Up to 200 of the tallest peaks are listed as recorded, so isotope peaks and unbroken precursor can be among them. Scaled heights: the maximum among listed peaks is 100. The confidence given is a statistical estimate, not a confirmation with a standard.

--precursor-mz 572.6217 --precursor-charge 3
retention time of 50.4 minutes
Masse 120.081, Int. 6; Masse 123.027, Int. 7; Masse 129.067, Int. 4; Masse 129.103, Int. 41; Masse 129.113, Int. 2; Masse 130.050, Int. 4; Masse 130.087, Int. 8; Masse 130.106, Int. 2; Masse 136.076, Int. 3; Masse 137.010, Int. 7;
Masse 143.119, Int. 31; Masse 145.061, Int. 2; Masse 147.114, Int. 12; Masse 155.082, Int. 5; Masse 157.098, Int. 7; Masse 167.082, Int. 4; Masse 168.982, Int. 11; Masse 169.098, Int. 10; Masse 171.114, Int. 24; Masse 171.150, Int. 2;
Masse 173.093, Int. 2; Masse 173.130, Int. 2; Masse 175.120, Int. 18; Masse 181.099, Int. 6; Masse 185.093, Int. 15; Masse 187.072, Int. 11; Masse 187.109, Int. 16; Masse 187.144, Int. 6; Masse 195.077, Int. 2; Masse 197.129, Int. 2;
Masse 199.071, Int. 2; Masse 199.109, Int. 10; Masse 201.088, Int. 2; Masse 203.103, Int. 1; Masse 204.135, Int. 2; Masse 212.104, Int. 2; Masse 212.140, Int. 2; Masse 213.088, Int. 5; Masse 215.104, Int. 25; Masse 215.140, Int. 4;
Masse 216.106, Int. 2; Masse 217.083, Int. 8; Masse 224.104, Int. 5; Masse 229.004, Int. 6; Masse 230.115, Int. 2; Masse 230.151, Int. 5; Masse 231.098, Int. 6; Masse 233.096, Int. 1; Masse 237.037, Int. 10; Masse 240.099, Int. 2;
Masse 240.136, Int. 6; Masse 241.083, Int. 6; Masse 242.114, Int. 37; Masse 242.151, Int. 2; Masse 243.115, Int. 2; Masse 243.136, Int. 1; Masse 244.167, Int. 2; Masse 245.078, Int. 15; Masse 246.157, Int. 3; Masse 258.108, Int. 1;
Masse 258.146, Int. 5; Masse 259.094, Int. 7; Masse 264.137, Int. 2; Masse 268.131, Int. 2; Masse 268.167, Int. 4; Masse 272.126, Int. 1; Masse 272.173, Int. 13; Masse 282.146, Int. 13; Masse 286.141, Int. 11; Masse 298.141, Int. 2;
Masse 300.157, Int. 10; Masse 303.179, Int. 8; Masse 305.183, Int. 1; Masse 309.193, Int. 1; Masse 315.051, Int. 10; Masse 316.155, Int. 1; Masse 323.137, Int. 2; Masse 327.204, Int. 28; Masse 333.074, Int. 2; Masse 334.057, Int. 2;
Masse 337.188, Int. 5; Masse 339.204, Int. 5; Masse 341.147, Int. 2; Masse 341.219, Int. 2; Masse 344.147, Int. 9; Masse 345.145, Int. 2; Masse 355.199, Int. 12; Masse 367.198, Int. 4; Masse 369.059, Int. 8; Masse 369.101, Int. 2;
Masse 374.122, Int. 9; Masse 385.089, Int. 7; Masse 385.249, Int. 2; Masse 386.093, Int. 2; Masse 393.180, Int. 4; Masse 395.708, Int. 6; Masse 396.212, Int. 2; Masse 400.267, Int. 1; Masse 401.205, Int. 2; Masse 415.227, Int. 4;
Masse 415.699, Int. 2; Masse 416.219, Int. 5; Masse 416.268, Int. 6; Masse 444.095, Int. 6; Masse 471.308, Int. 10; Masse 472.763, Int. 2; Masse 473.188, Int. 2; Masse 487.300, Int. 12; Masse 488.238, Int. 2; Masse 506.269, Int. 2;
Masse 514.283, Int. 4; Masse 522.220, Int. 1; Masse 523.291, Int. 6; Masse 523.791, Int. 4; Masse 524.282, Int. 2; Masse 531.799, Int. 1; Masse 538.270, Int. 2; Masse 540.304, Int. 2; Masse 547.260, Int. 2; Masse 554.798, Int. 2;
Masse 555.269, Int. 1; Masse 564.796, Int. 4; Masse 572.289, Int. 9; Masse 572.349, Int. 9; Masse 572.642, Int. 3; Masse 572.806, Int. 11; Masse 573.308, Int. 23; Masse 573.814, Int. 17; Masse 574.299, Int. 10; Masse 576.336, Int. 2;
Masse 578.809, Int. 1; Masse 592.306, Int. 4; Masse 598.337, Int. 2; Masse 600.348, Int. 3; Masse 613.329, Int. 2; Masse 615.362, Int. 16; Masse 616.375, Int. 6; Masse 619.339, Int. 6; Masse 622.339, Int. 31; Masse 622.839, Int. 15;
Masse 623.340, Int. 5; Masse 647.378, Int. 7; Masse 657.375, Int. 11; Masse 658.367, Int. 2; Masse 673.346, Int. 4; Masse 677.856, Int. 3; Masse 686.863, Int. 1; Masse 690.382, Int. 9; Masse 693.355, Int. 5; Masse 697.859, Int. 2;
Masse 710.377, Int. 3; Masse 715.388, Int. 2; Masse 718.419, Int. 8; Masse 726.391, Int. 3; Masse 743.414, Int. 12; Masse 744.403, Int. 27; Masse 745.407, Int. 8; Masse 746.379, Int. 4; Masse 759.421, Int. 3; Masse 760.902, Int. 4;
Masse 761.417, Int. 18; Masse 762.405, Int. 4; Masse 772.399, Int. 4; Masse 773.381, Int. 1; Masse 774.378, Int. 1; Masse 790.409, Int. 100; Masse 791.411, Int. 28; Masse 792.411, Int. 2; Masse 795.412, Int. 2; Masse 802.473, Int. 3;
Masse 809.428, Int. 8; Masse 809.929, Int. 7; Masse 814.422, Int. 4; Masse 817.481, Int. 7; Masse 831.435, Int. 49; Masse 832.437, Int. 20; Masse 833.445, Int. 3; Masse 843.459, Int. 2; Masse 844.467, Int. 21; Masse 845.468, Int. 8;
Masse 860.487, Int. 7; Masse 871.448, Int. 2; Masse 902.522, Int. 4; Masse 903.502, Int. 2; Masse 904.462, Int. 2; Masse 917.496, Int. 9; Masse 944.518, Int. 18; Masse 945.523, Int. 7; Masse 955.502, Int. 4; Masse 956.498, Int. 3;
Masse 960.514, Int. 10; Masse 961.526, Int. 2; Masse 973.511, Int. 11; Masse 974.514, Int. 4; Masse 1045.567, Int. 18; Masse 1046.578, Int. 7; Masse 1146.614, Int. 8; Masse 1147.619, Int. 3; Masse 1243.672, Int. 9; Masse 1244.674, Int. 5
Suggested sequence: VDEEPTTLSSGEAKPR
Match probability: 99%
Calculated monoisotopic mass: 1714.8374 Da | Share of listed intensity explained: 28% | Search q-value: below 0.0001 | Observed mass: 1714.843 Da
What each peak is:
y8	831.44
y12^2	622.34
y7	744.40
b2	215.10
y8 13C	832.44
y1	175.12
y10	1045.57
y9	944.52
a2	187.11
y12^2 13C	622.84
y2	272.17
int. PTT-H2O	282.15
y6	657.38
y4	471.31
int. PTT	300.16
y12	1243.67
b3	344.15
int. DEE	374.12
y11	1146.61
y7 13C	745.41
y10 13C	1046.58
y9 13C	945.52
y10^2	523.29
y12^2 13C2	623.34
y12 13C	1244.67
y8^2	416.22
y10-H2O^2	514.28
y10^2 13C	523.79
y7-H2O	726.39
y13-H2O^2	677.86
y11 13C	1147.62
y5	600.35
y8 13C2	833.45
y12-H2O^2	613.33
y9^2	472.76
imm. R	129.11
int. GEA-H2O	240.10
b2 13C	216.11
b4	473.19
y3	400.27
y13^2	686.86
a3	316.16
int. GEA	258.11
Probable co-eluting peptide: SPGLPTSTSAAR (2+, m/z 572.80): b2 185.09, b3 242.11, y2 246.16, b4 355.20, y6 592.31, y7 693.36, y8 790.41, y10 960.51

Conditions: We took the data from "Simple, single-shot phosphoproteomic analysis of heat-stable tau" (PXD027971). The study covers Macaca mulatta and Rattus norvegicus. Conditions of this sample: material: dorsolateral prefrontal cortex; time: 25.3 years of age; age group: aged; extract: heat-stable fraction, total lysate (unenriched). Proteolysis: trypsin. The mass spectrometer was Q Exactive.